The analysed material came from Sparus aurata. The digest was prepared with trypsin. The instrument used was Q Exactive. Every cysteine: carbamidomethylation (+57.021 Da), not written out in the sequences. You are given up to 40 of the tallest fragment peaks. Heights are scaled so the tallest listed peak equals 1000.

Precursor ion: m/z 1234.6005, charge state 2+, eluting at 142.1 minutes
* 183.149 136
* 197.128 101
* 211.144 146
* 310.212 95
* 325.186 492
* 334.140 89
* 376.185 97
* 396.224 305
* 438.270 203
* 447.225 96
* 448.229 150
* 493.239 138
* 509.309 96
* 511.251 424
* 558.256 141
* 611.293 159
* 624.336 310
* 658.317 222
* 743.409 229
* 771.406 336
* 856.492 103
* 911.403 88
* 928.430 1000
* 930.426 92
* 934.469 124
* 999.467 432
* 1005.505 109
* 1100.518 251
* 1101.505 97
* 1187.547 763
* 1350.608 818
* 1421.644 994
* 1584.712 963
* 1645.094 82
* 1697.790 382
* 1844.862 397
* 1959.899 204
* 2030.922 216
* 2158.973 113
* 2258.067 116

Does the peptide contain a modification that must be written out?
No reportable modification.

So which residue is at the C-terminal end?
R, that is, arginine.

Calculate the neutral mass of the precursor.
Take the m/z, subtract 1.00728, multiply what remains by 2, and you get 2467.186 Da.

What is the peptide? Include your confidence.
IPVQADFLYAYSTAPGYYSWR
P(correct): 99%

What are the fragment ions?
183.149  a2
197.128  internal-PV
211.144  b2
310.212  b3
325.186  internal-PVQ
334.140  internal-ADF
376.185  internal-DFL
396.224  internal-PVQA
438.270  b4
447.225  internal-ADFL
448.229  y3
509.309  b5
511.251  internal-LYAY
611.293  y4
624.336  b6
658.317  internal-PVQADF
743.409  a7
771.406  b7
911.403  y7-NH3
928.430  y7
999.467  y8
1100.518  y9
1187.547  y10
1350.608  y11
1421.644  y12
1584.712  y13
1697.790  y14
1844.862  y15
1959.899  y16
2030.922  y17
2158.973  y18
2258.067  y19

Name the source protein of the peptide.
Caspase-3 (CASP3, A0A671VEE6), residues 200 to 220.

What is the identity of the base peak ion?
The ion y7 gives the peak at m/z 928.430; it corresponds to the last 7 residues (PGYYSWR), charge 1+.

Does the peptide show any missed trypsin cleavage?
It has none.